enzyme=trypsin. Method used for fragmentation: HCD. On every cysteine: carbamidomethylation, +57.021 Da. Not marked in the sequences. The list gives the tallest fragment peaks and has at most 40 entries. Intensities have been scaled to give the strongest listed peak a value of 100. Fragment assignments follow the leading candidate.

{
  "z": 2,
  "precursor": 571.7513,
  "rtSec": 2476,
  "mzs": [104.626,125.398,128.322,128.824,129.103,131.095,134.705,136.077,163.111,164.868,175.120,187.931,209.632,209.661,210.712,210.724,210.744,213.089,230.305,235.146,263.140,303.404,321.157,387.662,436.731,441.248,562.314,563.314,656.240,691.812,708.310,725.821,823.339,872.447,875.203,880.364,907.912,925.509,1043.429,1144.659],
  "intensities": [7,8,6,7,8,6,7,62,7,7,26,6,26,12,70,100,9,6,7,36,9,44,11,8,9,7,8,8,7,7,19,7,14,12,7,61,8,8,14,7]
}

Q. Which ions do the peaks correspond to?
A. 136.077 immonium Y, 175.120 y1, 235.146 a2, 263.140 b2, 708.310 y6, 823.339 y7, 880.364 y8, 1043.429 y9

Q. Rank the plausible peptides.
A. VYGDSTCGQR
Confidence in the match: 0.99

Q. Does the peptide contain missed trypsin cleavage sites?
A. No missed cleavages.

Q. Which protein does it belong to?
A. Sterol carrier protein 2 (ScpX, Q9VJ43), residues 57 to 66 (not unique: other genes encoding it, 1).

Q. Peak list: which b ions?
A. b2.